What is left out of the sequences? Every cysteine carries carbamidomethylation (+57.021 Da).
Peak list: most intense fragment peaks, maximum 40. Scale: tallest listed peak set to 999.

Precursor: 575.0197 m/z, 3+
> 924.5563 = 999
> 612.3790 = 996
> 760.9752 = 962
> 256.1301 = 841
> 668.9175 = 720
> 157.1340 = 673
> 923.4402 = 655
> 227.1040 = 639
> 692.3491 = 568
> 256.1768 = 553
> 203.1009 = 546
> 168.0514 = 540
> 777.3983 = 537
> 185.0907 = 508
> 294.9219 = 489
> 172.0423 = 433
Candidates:
#1 TTALLLSVSHLVLVTR	90%
Monoisotopic mass: 1722.0404 Da
Matched intensity: 52%
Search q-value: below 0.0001
Source protein: Transmembrane protein 98 (TMEM98, Q9Y2Y6)
Protein's organism: Homo sapiens
Precursor neutral mass: 1722.037 Da
Identified fragments: b2-H2O at 185.09 | b2 at 203.10 | b3-H2O at 256.13 | y11^2 at 612.38 | y12^2 at 668.92 | y14^2 at 760.98 | y8 at 924.56

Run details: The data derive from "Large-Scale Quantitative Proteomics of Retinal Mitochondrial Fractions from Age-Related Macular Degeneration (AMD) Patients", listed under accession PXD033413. The sample is from Homo sapiens. Sample details: material: retinal pigment epithelium, organelle-enriched fraction; clinical group: no AMD (Minnesota Grading System stage 1). The peptides result from digestion with trypsin. Mass spectrometer: Orbitrap Fusion Lumos.